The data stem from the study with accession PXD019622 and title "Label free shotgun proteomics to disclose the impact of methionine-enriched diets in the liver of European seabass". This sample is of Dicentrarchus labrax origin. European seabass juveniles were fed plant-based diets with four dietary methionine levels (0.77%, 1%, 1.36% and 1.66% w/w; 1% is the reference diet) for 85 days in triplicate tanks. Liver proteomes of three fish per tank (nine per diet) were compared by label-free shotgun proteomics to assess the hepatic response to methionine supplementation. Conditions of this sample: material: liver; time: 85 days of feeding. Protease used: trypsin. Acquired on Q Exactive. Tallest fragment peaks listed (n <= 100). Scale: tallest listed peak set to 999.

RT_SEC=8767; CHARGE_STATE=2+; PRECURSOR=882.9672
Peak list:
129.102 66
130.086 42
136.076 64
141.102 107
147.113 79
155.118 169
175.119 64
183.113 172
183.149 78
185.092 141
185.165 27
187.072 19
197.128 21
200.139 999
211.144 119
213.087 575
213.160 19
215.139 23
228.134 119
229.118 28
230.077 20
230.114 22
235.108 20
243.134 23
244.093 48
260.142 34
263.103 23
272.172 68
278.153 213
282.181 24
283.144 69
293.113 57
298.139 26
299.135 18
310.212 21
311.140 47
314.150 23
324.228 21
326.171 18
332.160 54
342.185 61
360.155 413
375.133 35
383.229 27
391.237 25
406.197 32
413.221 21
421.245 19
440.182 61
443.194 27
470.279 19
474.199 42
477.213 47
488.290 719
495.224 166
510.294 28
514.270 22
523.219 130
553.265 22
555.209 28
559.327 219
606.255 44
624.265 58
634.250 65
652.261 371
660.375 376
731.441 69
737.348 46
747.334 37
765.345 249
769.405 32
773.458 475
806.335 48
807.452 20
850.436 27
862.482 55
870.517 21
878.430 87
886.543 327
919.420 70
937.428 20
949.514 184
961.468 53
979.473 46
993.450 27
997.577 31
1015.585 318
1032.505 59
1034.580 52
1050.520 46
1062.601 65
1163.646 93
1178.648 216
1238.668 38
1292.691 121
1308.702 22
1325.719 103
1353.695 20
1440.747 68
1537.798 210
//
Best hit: NIPDFYEIITAPIMK
Estimated confidence: almost certain, 99%
Precursor mass error: +1.7 ppm | Backbone bonds with an ion: 13 of 14 | Measured neutral mass: 1763.920 Da | Order not shown by the fragments: N1-I2
Interpreted peaks:
y1-H2O: 129.102
y1-NH3: 130.086
Y immonium: 136.076
y1: 147.113
internal-IP-CO: 183.149
internal-PD-CO: 185.092
internal-IT-H2O: 197.128
a2: 200.139
internal-IP: 211.144
internal-PD: 213.087
internal-IT: 215.139
b2: 228.134
internal-DF-CO: 235.108
internal-EI: 243.134
y2-H2O: 260.142
internal-DF: 263.103
y2: 278.153
internal-API: 282.181
internal-FY-CO: 283.144
internal-YE: 293.113
internal-FY: 311.140
internal-IPD: 326.171
internal-PIM: 342.185
internal-PDF: 360.155
internal-ITAP: 383.229
y3: 391.237
internal-YEI: 406.197
internal-APIM: 413.221
internal-FYE: 440.182
y4-H2O: 470.279
y4: 488.290
internal-PDFY: 523.219
internal-FYEI: 553.265
internal-DFYE: 555.209
y5: 559.327
internal-PDFYE: 652.261
y6: 660.375
internal-PDFYEI: 765.345
y13^2: 769.405
y7: 773.458
y8: 886.543
y9-H2O: 997.577
y9: 1015.585
y10: 1178.648
y11-NH3: 1308.702
y11: 1325.719
y12: 1440.747
y13: 1537.798